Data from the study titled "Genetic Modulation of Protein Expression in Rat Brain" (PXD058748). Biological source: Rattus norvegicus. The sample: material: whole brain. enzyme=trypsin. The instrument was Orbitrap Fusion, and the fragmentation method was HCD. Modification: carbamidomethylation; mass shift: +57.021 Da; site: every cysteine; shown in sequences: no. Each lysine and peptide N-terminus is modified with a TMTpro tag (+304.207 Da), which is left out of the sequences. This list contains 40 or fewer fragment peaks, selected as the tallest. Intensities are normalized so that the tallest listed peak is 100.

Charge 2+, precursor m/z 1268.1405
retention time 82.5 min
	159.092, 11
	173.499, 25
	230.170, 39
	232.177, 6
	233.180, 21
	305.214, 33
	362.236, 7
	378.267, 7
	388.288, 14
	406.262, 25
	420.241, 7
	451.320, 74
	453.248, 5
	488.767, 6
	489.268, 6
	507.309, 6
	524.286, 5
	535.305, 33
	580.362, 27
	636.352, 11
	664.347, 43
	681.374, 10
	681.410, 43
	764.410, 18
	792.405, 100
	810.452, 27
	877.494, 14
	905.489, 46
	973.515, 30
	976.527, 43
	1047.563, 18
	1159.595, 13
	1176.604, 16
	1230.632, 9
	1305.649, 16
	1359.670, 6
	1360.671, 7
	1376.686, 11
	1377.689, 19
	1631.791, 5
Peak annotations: y1 +K (451.320), y2 +E (580.362), y3 +T (681.410), y4 +E (810.452), y5 +Y (973.515), y6 +W (1159.595), y7 +A (1230.632), y8 +E (1359.670), b1 +T (406.262), b2 +E (535.305), b3 +E (664.347), b4 +Q (792.405), b5 +I (905.489), b6 +A (976.527), b7 +A (1047.563), b8 +E (1176.604), b9 +E (1305.649), b10 +A (1376.686), a1 (378.267), a2 (507.309), a3 (636.352), a4 (764.410), a5 (877.494), immonium W (159.092), tag ion (305.214), y8 iso1 (1360.671)
Shortlist:
1. TEEQIAAEEAWYETEK (99%)
Chemical formula: C100[13C]14H173N21[15N]4O39; Mass error: -0.4 ppm; Explained intensity: 80%; Protein match: Unconventional myosin-XVIIIa (Myo18a, D3ZFD0); Neutral mass: 2534.266 Da